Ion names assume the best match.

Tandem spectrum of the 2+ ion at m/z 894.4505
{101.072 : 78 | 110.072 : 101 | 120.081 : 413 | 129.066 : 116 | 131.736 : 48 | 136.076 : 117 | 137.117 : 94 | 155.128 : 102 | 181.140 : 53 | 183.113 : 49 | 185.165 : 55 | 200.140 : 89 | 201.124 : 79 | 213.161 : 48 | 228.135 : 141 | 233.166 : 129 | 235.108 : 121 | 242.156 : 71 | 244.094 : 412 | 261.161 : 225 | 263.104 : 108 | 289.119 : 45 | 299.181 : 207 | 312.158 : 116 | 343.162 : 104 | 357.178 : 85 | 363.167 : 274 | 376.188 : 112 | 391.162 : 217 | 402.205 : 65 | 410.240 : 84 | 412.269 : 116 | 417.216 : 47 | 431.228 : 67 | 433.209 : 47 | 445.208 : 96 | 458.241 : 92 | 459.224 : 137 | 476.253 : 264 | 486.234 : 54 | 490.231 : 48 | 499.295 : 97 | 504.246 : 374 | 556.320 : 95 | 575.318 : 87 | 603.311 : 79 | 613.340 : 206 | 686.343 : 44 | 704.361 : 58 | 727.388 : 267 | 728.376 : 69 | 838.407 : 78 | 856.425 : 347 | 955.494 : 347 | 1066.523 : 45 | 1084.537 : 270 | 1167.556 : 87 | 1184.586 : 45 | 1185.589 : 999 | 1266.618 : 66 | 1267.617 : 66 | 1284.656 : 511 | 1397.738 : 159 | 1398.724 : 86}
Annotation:
m/z 155.128: y1 +K(+8)
m/z 242.156: y2 +S
m/z 299.181: y3 +G
m/z 412.269: y4 +L
m/z 499.295: y5 +S
m/z 556.320: y6 +G
m/z 613.340: y7 +G
m/z 727.388: y8 +N
m/z 856.425: y9 +E
m/z 955.494: y10 +V
m/z 1084.537: y11 +E
m/z 1185.589: y12 +T
m/z 1284.656: y13 +V
m/z 1397.738: y14 +L
m/z 129.066: b2 +GA
m/z 244.094: b3 +D
m/z 391.162: b4 +F
m/z 504.246: b5 +L
m/z 603.311: b6 +V
m/z 704.361: b7 +T
m/z 137.117: y1-H2O
m/z 838.407: y9-H2O
m/z 1066.523: y11-H2O
m/z 1267.617: y13-NH3
m/z 486.234: b5-H2O
m/z 686.343: b7-H2O
m/z 101.072: a2
m/z 363.167: a4
m/z 476.253: a5
m/z 575.318: a6
m/z 183.113: internal-VT-H2O
m/z 185.165: internal-LV-CO
m/z 201.124: internal-VT
m/z 213.161: internal-LV
m/z 233.166: internal-FL-CO
m/z 235.108: internal-DF-CO
m/z 261.161: internal-FL
m/z 263.104: internal-DF
m/z 343.162: internal-VEN
m/z 376.188: internal-DFL
m/z 120.081: imm. F
Peptide call: GADFLVTEVENGGSLGSK(+8), 99%
PTMs: a heavy SILAC label on K18; Intensity explained: 81%; Bond coverage: 16 of 17; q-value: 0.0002; Protein: Pyruvate kinase PKM (PKM, P14618); Species: Homo sapiens

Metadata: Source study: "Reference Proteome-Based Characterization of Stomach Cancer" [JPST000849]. Sample origin: Homo sapiens. Sample details: strain: SNU-16; material: cells; health: stomach cancer; fraction: fraction 6. Protease: trypsin. The measurements used Q Exactive as the mass spectrometer and HCD for fragmentation.